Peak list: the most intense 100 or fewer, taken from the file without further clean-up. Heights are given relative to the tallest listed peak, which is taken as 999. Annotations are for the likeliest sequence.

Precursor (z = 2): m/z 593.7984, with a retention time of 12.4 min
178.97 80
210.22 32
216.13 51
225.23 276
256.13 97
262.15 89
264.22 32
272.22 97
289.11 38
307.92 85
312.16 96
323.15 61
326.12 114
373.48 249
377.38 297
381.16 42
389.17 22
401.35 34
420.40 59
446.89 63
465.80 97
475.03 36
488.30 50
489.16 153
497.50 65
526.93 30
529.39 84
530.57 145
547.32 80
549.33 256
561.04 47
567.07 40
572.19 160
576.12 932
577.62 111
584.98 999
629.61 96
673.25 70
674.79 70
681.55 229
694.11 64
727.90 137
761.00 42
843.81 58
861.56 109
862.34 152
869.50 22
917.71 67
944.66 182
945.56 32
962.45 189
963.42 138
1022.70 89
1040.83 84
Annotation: y2 at 272.22, y3 at 373.48, y6 at 673.25, y8 at 861.56, y9 at 962.45, b2 at 225.23, b3 at 326.12, p-H2O++ at 584.98, y9 13C at 963.42
Assignment: SHTSTATQTPR
Assignment confidence: 99%
Chemical formula: C47H79N17O19
Explained intensity: 32%
Organism: Homo sapiens

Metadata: Organism(s): Homo sapiens. Recorded for this sample: strain: ABC-1; material: cells; health: lung adenocarcinoma. Proteolysis was carried out with trypsin. Spectra were recorded on LTQ Orbitrap using CID fragmentation. The fragment scans are low resolution (about ±0.5 m/z).